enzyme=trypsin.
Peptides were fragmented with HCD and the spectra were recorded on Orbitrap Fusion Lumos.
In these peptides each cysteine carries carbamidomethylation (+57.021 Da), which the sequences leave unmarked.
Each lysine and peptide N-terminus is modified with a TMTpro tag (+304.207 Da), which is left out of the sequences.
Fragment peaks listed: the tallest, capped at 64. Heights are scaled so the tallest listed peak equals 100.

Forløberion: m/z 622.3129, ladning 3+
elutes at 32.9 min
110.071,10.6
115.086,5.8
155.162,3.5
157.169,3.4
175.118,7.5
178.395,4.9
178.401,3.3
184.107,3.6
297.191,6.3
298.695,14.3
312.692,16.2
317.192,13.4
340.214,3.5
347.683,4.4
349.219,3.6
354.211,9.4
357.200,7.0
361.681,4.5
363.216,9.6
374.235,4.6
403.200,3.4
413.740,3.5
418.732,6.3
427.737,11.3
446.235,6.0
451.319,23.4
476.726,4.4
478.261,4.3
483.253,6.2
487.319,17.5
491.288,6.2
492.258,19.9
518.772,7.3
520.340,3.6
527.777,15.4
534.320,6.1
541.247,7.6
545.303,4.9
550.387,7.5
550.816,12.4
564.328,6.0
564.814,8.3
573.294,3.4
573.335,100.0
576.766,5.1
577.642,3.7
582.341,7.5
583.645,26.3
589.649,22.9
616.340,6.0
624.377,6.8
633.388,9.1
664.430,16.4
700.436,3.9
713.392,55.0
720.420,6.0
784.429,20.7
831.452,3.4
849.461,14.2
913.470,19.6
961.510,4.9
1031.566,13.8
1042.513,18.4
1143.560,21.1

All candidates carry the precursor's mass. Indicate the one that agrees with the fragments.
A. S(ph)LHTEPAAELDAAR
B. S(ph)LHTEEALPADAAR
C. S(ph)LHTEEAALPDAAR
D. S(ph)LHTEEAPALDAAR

D, namely S(ph)LHTEEAPALDAAR. The matched b and y ions number 8 for A, 12 for B, 12 for C and 14 for D.

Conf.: 0.90
Annotation: [(110.071, "imm. H"), (175.118, "y1"), (312.692, "b3-H3PO4 2+"), (317.192, "y3"), (357.200, "y7 2+"), (361.681, "b3 2+"), (363.216, "b4-H3PO4 2+"), (403.200, "b4-H2O 2+"), (427.737, "b5-H3PO4 2+"), (476.726, "b5 2+"), (487.319, "b2-H3PO4"), (492.258, "b6-H3PO4 2+"), (527.777, "b7-H3PO4 2+"), (541.247, "b6 2+"), (545.303, "y5"), (576.766, "b7 2+"), (589.649, "p-H3PO4 3+"), (616.340, "y6"), (624.377, "b3-H3PO4"), (713.392, "y7"), (784.429, "y8"), (913.470, "y9"), (1042.513, "y10"), (1143.560, "y11")]